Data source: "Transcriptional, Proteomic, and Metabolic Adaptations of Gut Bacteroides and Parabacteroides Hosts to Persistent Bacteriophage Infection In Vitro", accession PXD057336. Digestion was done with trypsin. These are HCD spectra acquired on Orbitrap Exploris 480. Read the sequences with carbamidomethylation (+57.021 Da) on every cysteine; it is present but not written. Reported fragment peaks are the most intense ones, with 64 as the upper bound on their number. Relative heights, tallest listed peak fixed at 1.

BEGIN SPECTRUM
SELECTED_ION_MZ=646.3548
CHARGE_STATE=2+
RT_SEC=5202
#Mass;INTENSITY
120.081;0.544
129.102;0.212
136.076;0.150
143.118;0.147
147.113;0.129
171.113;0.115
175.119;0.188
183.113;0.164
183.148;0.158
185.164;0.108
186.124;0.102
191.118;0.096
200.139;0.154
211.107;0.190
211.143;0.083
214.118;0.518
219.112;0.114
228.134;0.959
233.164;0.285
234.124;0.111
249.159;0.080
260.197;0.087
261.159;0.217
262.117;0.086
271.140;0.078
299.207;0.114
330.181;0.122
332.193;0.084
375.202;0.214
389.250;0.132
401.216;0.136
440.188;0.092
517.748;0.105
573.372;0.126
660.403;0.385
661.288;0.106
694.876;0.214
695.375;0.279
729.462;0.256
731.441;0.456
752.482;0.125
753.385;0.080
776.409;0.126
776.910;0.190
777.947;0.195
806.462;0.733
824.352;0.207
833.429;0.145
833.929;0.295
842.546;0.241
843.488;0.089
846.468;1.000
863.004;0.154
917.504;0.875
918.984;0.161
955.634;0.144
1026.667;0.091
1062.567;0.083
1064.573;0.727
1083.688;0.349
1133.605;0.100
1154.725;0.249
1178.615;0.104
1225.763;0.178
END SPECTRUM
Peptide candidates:
1) LNFADASTALLR, 99%
Mods: none
Calculated monoisotopic mass: 1290.6932 Da
Precursor mass error: +1.4 ppm
Matched intensity: 44%
Bonds covered: 8 of 11
Annotated peaks: 175.119: y1 +R, 573.372: y5, 660.403: y6 +S, 731.441: y7 +A, 846.468: y8 +D, 917.504: y9 +A, 1064.573: y10 +F, 1178.615: y11 +N, 228.134: b2 +LN, 375.202: b3 +F, 211.107: b2-NH3, 200.139: a2, 191.118: int(FA-CO), 219.112: int(FA), 234.124: int(NF-CO), 262.117: int(NF), 120.081: immonium F
Likely co-fragmented peptide: GGVIGGGSGAAAGAIIGGLIGKGK (3+), giving 147.113: y1, 214.118: b3, 389.250: y4, 729.462: y8, 842.546: y9, 955.634: y10, 1026.667: y11, 1083.688: y12, 1154.725: y13, 1225.763: y14